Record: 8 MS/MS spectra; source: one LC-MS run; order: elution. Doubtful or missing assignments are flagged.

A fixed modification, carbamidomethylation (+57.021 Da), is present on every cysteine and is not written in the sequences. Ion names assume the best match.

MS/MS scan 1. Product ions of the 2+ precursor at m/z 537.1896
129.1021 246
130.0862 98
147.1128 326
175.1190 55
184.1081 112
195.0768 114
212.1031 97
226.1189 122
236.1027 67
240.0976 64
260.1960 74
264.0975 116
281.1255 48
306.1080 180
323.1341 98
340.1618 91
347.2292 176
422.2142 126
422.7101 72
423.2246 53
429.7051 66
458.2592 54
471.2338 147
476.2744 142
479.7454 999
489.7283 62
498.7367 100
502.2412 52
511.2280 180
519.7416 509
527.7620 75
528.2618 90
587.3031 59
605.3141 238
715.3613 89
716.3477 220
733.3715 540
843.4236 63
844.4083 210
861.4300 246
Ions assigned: none
Best match: unidentified
Measured neutral mass: 1072.365 Da

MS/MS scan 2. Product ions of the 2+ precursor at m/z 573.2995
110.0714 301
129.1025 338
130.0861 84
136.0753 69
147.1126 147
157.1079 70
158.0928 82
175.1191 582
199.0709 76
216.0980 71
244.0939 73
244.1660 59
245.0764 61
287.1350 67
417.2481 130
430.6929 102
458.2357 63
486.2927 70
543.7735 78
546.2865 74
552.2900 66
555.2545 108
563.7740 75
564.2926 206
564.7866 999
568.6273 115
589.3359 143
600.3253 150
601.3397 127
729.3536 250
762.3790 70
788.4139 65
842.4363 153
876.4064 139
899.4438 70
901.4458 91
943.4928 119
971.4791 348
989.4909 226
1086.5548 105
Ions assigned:
* 175.1191 = y1
* 417.2481 = y3
* 546.2865 = y4
* 876.4064 = y7
* 989.4909 = y8
* 729.3536 = b6
* 842.4363 = b7
* 971.4791 = b8
* 157.1079 = y1-H2O
* 158.0928 = y1-NH3
* 287.1350 = y2-NH3
* 564.2926 = prec-H2O++
* 564.7866 = prec-NH3++
* 216.0980 = internal NE-CO
* 244.0939 = internal NE
Best match: RLSNEELER 95%
Intensity explained: 56%; Measured neutral mass: 1144.584 Da; Stretches of unproven order: S3-E5

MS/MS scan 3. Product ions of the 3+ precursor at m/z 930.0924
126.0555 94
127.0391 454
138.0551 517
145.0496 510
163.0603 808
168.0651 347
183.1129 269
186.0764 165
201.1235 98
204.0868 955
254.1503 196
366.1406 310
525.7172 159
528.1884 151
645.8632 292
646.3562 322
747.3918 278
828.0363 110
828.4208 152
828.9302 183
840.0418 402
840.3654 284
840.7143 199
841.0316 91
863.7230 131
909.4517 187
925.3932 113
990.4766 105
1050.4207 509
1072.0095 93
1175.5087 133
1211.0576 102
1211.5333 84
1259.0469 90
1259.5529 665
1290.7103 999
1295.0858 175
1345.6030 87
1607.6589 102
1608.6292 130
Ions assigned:
* 1050.4207 = y10
* 525.7172 = y10++
* 1607.6589 = y15
* 925.3932 = y17++
* 1259.0469 = y23++
* 201.1235 = b2
* 183.1129 = b2-H2O
* 254.1503 = b3-H2O
* 909.4517 = b17-H2O++
* 1211.5333 = b23-H2O++
Best match: VTAPAEEIQNKPEETTPASEDSDDSK 60%
Measured neutral mass: 2787.255 Da

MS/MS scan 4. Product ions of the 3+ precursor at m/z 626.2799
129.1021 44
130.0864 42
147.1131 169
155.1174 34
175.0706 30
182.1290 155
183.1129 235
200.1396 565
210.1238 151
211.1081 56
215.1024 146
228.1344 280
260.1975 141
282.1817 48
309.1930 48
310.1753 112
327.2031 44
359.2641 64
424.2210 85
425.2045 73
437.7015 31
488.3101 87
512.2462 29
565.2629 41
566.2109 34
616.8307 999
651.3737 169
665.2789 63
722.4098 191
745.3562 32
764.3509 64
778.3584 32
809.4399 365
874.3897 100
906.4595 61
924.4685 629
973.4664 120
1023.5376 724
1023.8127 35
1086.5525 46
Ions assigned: none
Best match: unassigned
Measured neutral mass: 1875.818 Da
Seems to contain ions of: QVVDSAYEVIK, charge 2, m/z 625.84; its peaks: y1 147.1131, b2 228.1344, y2 260.1975, b3 327.2031, y3 359.2641, y4 488.3101, y5 651.3737, y6 722.4098, y7 809.4399, y8 924.4685, y9 1023.5376

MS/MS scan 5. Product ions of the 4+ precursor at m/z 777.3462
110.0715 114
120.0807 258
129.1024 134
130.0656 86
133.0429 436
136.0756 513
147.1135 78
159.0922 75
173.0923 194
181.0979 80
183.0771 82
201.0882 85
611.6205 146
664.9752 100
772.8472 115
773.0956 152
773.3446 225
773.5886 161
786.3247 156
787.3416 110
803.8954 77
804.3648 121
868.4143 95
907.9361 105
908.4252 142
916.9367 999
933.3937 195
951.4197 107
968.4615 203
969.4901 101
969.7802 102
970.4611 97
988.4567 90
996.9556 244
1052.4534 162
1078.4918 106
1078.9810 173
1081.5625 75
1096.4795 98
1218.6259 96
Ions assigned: none
Best match: no reliable match
Measured neutral mass: 3105.356 Da

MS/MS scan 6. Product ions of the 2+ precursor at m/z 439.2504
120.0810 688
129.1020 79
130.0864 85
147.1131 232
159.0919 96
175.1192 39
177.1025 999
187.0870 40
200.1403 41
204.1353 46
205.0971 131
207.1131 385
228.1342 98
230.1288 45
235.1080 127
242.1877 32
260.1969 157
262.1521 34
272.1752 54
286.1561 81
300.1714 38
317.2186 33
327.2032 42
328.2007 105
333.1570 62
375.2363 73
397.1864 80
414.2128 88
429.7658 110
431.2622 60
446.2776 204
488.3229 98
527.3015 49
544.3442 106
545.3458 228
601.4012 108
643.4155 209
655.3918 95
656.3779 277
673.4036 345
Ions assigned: none
Best match: unassigned
Measured neutral mass: 876.486 Da

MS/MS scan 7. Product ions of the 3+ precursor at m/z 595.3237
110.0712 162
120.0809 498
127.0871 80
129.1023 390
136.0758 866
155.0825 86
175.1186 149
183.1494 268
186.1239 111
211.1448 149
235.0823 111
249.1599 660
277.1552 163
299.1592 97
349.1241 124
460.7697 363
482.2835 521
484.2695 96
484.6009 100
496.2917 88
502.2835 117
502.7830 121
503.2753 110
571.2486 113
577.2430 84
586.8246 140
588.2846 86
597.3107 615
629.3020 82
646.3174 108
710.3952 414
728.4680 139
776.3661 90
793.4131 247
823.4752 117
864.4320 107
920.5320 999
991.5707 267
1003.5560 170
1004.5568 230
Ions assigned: none
Best match: unidentified
Measured neutral mass: 1782.949 Da

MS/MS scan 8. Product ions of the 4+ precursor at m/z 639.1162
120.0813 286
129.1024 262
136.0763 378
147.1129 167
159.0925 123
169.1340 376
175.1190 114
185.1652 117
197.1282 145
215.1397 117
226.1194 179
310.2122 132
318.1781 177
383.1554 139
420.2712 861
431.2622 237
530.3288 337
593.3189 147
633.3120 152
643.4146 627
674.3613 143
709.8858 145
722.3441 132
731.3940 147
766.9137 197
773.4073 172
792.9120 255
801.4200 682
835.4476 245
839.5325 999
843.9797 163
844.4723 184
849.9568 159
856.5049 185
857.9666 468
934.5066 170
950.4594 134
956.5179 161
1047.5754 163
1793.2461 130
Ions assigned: none
Best match: unassigned
Measured neutral mass: 2552.436 Da

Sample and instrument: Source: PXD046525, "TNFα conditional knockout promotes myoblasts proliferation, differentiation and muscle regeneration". Organism(s): Mus musculus. The study asks how loss of TNFα in muscle affects myoblast differentiation and which proteins in the TNFα pathway change. Primary myoblasts from floxed control and TNFα conditional knockout mice were differentiated for 2 days, and their nuclear and cytoplasmic proteins were profiled separately. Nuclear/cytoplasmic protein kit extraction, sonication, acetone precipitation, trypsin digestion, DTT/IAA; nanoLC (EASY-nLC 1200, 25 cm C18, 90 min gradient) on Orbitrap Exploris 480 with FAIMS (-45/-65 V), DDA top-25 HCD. Sample conditions: material: primary myoblasts; genotype: floxed control (Tnf flox); time: 2 days differentiation; extract: cytoplasmic protein fraction. enzyme=trypsin. Fragmentation by HCD; spectra measured on Orbitrap Exploris 480.